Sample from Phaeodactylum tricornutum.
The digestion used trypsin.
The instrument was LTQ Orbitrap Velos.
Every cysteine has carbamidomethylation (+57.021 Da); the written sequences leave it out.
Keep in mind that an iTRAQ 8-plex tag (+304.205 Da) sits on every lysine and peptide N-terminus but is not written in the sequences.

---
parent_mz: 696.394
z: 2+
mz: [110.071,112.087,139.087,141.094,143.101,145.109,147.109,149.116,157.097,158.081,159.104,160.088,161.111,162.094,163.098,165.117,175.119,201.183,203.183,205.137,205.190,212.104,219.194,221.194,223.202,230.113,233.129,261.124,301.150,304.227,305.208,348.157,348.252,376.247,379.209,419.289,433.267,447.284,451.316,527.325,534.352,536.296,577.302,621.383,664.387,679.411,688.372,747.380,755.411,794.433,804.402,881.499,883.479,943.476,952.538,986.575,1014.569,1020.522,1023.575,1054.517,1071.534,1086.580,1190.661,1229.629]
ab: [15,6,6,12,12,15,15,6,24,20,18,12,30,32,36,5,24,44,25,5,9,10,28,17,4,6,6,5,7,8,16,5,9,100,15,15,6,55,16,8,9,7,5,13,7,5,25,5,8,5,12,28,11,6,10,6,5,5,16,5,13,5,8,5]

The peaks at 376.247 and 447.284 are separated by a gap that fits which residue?
gap=71.037; residue=alanine (A); residue mass=71.037

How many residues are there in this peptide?
Its length is 7 residues.

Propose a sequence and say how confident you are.
AAPYSM(+15.99)K [very strong, 98%]

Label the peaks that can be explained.
y1+ at 451.32, b1+ at 376.25, b2+ at 447.28, b5+ at 794.43, y2-CH4SO+ at 534.35, y3-CH4SO+ at 621.38, y5-CH4SO+ at 881.50, y6-CH4SO+ at 952.54, a1+ at 348.25, a2+ at 419.29, int. PYS at 348.16